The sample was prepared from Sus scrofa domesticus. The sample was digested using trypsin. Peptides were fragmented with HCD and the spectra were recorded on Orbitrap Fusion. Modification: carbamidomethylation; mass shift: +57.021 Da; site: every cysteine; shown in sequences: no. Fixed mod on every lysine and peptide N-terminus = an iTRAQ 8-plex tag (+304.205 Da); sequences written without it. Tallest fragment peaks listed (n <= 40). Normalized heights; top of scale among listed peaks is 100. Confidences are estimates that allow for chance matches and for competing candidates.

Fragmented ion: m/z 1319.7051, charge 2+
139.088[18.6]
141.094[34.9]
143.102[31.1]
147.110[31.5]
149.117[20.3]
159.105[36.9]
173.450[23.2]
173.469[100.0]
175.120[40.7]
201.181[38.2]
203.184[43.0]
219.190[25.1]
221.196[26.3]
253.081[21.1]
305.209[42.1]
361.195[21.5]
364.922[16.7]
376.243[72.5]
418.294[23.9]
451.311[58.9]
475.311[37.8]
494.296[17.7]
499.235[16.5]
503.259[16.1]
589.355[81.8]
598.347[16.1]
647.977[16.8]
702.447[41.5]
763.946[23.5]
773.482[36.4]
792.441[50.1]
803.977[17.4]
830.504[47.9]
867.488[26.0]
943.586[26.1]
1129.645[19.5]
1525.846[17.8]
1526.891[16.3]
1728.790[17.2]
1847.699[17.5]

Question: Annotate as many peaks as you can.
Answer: {"tag ion": 305.209, "b1+": 376.243, "y1+": 451.311, "b2+": 475.311, "b3+": 589.355, "y2+": 598.347, "b4+": 702.447, "b5+": 773.482, "b6+": 830.504, "b7+": 943.586, "b9+": 1129.645}

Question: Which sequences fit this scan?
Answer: AVNIAGIGEPGEVTDAIEM[Oxidation]K (99%)

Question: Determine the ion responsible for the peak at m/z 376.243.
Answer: For m/z 376.243, the assignment is b1+: the first residue (A), charge 1+.

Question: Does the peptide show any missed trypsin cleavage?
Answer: None.

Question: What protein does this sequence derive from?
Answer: Titin (A0A480SN35), residues 11272 to 11291; it is shared, with other genes numbering 19.